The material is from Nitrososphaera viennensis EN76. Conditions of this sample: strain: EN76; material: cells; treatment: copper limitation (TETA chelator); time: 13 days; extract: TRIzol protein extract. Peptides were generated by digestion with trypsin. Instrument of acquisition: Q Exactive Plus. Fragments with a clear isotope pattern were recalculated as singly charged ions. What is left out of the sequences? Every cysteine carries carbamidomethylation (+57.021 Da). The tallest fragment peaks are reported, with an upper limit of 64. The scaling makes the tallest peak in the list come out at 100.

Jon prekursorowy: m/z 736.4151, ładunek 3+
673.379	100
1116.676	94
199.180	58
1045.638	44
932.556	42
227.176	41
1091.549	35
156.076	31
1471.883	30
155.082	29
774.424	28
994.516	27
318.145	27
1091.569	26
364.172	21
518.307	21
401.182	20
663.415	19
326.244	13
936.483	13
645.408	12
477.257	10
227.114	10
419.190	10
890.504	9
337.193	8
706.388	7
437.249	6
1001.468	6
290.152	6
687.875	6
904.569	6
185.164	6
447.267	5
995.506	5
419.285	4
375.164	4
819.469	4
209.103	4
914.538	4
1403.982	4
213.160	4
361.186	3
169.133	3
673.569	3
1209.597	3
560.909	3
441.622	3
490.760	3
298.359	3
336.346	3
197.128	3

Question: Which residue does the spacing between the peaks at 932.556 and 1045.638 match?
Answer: Here the gap is 113.082, a match for leucine or isoleucine (L/I) with its residue mass of 113.084.

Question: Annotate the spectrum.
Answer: 156.076 [y1], 227.114 [y2], 364.172 [y3], 477.257 [y4], 673.379 [y6], 337.193 [y6 2+], 774.424 [y7], 994.516 [y9], 1091.569 [y10], 227.176 [b2], 326.244 [b3], 663.415 [b6], 932.556 [b9], 1045.638 [b10], 1116.676 [b11], 209.103 [y2-H2O], 645.408 [b6-H2O], 914.538 [b9-H2O], 199.180 [a2], 155.082 [int(PG)], 169.133 [int(PV-CO)], 185.164 [int(IV-CO)], 197.128 [int(PV)], 213.160 [int(IV)], 318.145 [int(PGY)], 419.190 [int(PGYT)], 437.249 [int(VISH)], 518.307 [int(PVLHA)]

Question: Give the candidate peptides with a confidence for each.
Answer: IIVISHPTAIAPGYTPVLHAH, secure, 99%

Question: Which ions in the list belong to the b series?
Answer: b2, b3, b6, b9, b10 and b11.